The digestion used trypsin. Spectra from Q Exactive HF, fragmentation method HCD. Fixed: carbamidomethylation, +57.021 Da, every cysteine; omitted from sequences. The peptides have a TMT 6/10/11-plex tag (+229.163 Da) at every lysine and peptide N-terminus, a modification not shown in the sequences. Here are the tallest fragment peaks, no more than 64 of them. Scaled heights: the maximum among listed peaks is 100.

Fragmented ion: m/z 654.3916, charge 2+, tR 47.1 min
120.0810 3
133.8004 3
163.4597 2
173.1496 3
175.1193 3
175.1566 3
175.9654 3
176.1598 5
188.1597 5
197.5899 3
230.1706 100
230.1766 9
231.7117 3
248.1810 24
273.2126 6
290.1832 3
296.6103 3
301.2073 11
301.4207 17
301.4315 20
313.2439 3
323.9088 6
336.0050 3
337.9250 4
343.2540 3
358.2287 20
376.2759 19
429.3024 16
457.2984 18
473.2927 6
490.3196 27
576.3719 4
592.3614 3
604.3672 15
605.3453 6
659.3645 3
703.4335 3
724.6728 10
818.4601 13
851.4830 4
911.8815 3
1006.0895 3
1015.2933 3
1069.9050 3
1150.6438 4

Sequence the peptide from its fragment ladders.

The precursor m/z of 654.3916 at charge 2+ translates to a neutral mass of 1306.769 Da.

The y series goes from the C-terminus, and its starting value is water plus a proton (19.018):
y1 376.2759: +357.2581 = K(+229.16)
y2 490.3196: +114.0437 = N
y3 605.3453: +115.0257 = D
y5 851.4830: +246.1377 = perhaps F + V (order unknown)
Last y -> MH+ (whole peptide): 456.29 = perhaps A + R, or L/I + N, or Q + V, after taking off the terminal +229.16 (order unknown)

Start at 1.007 (a proton) and follow the b series from the N-terminus:
b1 301.2073: +300.2000 = A with the terminal +229.16
b2 358.2287: +57.0214 = G
b3 457.2984: +99.0697 = V
b4 604.3672: +147.0688 = F
b5 703.4335: +99.0663 = V
b6 818.4601: +115.0266 = D
From the final b ion to the whole peptide (MH+ minus water): 471.31 = perhaps K(+229.16) + N (order unknown)

The match is the peptide AGVFVDNK. Its calculated mass is 1306.765 Da.

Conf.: secure, 99%
Peak labels:
tag ion 230.1706
y2 490.3196
b2 358.2287
y1 376.2759
b3 457.2984
a3 429.3024
b4 604.3672
b6 818.4601
b1 301.2073
a1 273.2126
y2-NH3 473.2927
y3 605.3453
a4 576.3719
y5 851.4830
imm F 120.0810
b5 703.4335